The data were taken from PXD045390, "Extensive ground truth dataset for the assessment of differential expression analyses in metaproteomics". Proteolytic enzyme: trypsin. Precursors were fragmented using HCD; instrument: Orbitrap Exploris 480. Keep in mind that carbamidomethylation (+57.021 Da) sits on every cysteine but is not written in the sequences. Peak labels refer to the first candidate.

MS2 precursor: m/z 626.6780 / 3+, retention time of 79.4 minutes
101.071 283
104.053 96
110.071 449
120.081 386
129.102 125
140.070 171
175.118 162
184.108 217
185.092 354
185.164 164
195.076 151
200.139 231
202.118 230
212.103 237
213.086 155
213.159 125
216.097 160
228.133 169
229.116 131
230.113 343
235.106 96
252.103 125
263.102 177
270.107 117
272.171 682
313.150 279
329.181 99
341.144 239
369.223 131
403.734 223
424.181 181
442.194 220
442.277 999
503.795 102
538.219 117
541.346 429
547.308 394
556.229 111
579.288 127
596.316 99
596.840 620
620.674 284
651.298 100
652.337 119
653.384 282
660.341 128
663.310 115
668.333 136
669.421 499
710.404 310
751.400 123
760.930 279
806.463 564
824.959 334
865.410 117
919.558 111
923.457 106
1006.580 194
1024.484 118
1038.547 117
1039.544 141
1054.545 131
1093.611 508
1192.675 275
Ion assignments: 175.118: y(1)+, 442.277: y(4)+, 541.346: y(5)+, 806.463: y(7)+, 403.734: y(7)++, 1006.580: y(9)+, 503.795: y(9)++, 1093.611: y(10)+, 547.308: y(10)++, 1192.675: y(11)+, 596.840: y(11)++, 653.384: y(12)++, 710.404: y(13)++, 760.930: y(14)++, 824.959: y(16)++, 230.113: b(2)+, 212.103: b(2)-H2O+, 213.086: b(2)-NH3+, 270.107: b(3)-NH3+, 341.144: b(4)-NH3+, 442.194: b(5)-NH3+, 556.229: b(6)-NH3+, 668.333: b(7)-H2O+, 1054.545: b(11)-H2O+, 660.341: b(13)-H2O++, 101.071: a(1)+, 202.118: a(2)+, 620.674: parent-H2O+++, 185.164: int. IV-CO, 200.139: int. NI-CO, 213.159: int. IV, 216.097: int. TN, 228.133: int. NI, 329.181: int. TNI, 110.071: immonium H
Likeliest peptide: QTGATNIVSSLHQVPIGR, probability 0.99
Precursor mass error: +0.1 ppm; Backbone bonds with an ion: 11 of 17; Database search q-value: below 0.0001; Residues the ladder does not order: Q1-T2, G3-A4, S10-L11, H12-Q13, P15-G17